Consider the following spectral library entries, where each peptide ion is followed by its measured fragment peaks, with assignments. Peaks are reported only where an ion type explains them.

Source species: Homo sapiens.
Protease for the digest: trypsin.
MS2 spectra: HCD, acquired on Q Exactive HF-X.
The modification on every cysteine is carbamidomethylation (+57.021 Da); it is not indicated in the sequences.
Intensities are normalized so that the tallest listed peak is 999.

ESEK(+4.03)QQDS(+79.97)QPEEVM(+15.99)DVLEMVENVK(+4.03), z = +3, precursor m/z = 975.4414
227.103: 329 "internal PE"
247.113: 115 "internal VM(+15.99)"
263.071: 155 "internal M(+15.99)D"
347.224: 76 "y3-17"
356.146: 487 "internal PEE"
362.138: 340 "internal VM(+15.99)D"
364.250: 233 "y3"
455.214: 134 "internal PEEV"
493.294: 366 "y4"
588.293: 118 "b5-18"
592.360: 241 "y5"
606.310: 107 "b5"
685.781: 76 "b11(2+)"
716.348: 128 "b6-18"
723.404: 538 "y6"
734.360: 103 "b6"
831.375: 124 "b7-18"
849.393: 170 "b7"
852.444: 680 "y7"
890.938: 324 "y15(2+)"
891.441: 401 "y15(2+)+i"
918.422: 104 "b8-98"
965.532: 999 "y8"
1046.467: 406 "b9-98"
1064.604: 246 "y9"
1143.534: 79 "b10-98"
1179.626: 460 "y10"
1326.664: 455 "y11"
1361.740: 112 "y12-64"
1401.606: 120 "b12-98"
1425.719: 109 "y12"
1481.574: 80 "b12-18"
1554.771: 81 "y13"
Certainty: confident

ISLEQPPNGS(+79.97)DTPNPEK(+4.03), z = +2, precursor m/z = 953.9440
201.124: 173 "b2"
215.139: 43 "internal LE-28"
227.102: 37 "internal PE"
240.098: 98 "internal EQ-18"
243.134: 152 "internal LE"
258.109: 165 "internal EQ"
296.197: 231 "b3-18"
312.155: 37 "internal SLE-18"
314.208: 56 "b3"
330.166: 122 "internal SLE"
371.193: 123 "internal LEQ"
377.234: 197 "y3"
415.259: 38 "a4"
425.242: 45 "b4-18"
443.250: 190 "b4"
458.225: 184 "internal SLEQ"
543.316: 36 "a5"
553.298: 58 "b5-18"
571.309: 136 "b5"
588.330: 178 "y5"
619.802: 229 "y12-98(2+)"
648.200: 46 "internal PPNGS(+79.97)D"
659.783: 39 "y12-18(2+)"
668.791: 418 "y12(2+)"
689.378: 136 "y6"
723.812: 34 "y13-18(2+)"
804.405: 41 "y7"
930.449: 62 "y9-98"
1044.487: 65 "y10-98"
1141.544: 161 "y11-98"
1221.580: 147 "b12-98"
1238.597: 999 "y12-98"
1318.567: 120 "y12-18"
1319.557: 123 "b12"
1336.576: 507 "y12"
1447.604: 53 "y13-17"
Certainty: confident

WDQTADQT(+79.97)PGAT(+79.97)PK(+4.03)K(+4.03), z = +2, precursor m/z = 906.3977
230.180: 218 "internal PK(+4.03)"
244.094: 81 "internal DQ"
302.114: 245 "b2"
345.140: 106 "internal DQT"
380.310: 526 "y3"
413.143: 168 "b3-17"
416.176: 84 "internal DQTA"
430.173: 289 "b3"
463.348: 236 "y4-98"
513.208: 169 "b4-18"
514.196: 107 "b4-17"
531.214: 156 "b4"
561.325: 81 "y4"
688.461: 475 "y7-98"
700.264: 81 "b6-17"
717.283: 131 "b6"
747.337: 115 "y13-17(2+)"
764.369: 89 "y14-98(2+)"
768.430: 82 "y7-18"
786.438: 999 "y7"
857.406: 526 "precursor-98(2+)"
869.477: 247 "y8-98"
928.378: 269 "b8-98"
1077.506: 90 "y9-18"
1078.487: 150 "y9-17"
1112.557: 224 "y10-98"
1183.597: 234 "y11-98"
1210.537: 171 "y10"
1281.565: 117 "y11"
1284.652: 270 "y12-98"
1334.502: 91 "b12-98"
Certainty: confident

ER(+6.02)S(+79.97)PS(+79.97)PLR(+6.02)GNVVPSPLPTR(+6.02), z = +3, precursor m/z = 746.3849
274.161: 50 "b2-18"
275.145: 38 "b2-17"
292.171: 59 "b2"
361.193: 164 "b3-98"
362.212: 62 "y3-17"
379.242: 47 "y3"
387.235: 61 "y7(2+)"
441.161: 97 "b3-18"
459.170: 104 "b3"
539.239: 64 "b8-18(2+)"
589.378: 105 "y5"
624.767: 91 "b10-18(2+)"
625.243: 68 "b5-98"
634.320: 56 "b11-98(2+)"
652.901: 73 "y12(2+)"
674.300: 168 "b11-18(2+)"
683.856: 97 "b12-98(2+)"
713.725: 619 "precursor-98(3+)"
723.840: 156 "b12-18(2+)"
732.848: 47 "b12(2+)"
740.380: 292 "precursor-18(3+)"
757.965: 649 "y14(2+)"
773.462: 999 "y7"
841.002: 626 "y16-98(2+)"
872.531: 153 "y8"
889.992: 71 "y16(2+)"
924.499: 37 "y17-98(2+)"
971.597: 40 "y9"
1142.665: 139 "y11"
Certainty: confident